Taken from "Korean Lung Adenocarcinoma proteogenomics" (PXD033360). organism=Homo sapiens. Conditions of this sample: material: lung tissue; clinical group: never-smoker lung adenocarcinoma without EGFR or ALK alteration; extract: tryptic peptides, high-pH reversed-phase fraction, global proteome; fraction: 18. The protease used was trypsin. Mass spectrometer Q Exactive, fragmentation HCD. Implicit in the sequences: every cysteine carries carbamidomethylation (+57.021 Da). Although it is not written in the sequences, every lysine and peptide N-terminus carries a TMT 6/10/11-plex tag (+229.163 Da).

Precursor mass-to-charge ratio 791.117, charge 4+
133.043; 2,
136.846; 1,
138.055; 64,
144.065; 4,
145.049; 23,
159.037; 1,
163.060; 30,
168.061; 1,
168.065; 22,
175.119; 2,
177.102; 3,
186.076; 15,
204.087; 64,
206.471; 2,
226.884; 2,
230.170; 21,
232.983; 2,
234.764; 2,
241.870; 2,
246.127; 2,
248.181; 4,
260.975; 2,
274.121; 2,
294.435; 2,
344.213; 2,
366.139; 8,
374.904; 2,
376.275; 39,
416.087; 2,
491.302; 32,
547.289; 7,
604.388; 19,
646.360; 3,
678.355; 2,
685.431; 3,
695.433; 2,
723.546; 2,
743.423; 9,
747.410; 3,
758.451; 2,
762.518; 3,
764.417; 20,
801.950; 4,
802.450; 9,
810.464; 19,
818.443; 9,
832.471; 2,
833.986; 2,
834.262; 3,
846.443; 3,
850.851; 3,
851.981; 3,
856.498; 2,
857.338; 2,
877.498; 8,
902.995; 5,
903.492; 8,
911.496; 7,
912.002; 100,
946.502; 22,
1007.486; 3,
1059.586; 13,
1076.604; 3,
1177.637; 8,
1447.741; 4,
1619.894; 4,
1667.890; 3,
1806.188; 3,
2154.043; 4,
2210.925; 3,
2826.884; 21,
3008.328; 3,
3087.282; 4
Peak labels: {"immonium C(cam)": 133.043, "oxonium HexNAc fragment": 138.055, "oxonium HexNAc fragment": 144.065, "oxonium HexNAc-2H2O": 168.065, "oxonium HexNAc-H2O": 186.076, "oxonium HexNAc": 204.087, "whole tag": 230.170, "int IC-CO": 246.127, "int IC": 274.121, "b1": 344.213, "oxonium HexHexNAc": 366.139, "y1": 376.275, "y2": 491.302, "y3": 604.388, "b5": 743.423, "y4": 764.417, "Y0 2+": 810.464, "b6": 856.498, "y5": 877.498, "Y1 2+": 912.002, "y7": 1076.604, "y8": 1177.637}
ID: N[Glycan:HexNAc2Hex7]VTAQICIDK picked at isotope +1
Certainty: probable, 90%
Modified residues: an N-glycan of composition HexNAc2Hex7 on N1
Chemical formula: C122[13C]8H220N18[15N]2O66S
Monoisotopic mass: 3159.4403 Da
Backbone bonds with an ion: 8 of 9
From protein: Collagen alpha-1(VI) chain (COL6A1, P12109)
Observed mass: 3160.439 Da (M+1 peak)
Order taken from the database: A4-Q5